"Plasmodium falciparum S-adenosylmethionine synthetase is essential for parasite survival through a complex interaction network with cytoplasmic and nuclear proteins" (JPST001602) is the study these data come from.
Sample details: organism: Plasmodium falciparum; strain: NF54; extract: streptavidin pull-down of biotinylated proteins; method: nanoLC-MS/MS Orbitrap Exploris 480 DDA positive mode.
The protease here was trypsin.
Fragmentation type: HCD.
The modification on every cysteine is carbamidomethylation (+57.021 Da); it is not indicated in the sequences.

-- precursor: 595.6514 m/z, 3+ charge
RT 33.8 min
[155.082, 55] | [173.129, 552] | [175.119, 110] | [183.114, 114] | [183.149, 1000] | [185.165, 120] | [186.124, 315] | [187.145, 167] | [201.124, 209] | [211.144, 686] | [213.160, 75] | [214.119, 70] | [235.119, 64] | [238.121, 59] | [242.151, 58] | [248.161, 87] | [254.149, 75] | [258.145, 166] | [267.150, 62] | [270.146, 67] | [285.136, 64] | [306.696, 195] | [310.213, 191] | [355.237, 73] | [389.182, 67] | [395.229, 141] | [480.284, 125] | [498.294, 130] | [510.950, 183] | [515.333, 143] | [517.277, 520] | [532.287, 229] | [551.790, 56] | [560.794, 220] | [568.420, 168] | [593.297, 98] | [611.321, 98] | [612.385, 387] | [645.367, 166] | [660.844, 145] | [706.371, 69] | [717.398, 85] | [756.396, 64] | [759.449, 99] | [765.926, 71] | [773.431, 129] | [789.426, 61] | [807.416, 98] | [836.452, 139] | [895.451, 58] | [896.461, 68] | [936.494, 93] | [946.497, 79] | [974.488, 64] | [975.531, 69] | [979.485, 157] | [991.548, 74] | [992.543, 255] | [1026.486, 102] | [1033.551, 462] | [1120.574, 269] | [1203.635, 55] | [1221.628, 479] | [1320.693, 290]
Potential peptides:
- HPYVAIDTEFPGIVAR (65%)
- something unlisted (35%)
Measured neutral mass: 1783.932 Da
Marked peaks: y1 (175.12) | y5 (515.33) | y6 (612.39) | y6 2+ (306.70) | y7 (759.45) | b2 (235.12) | b9 (1026.49)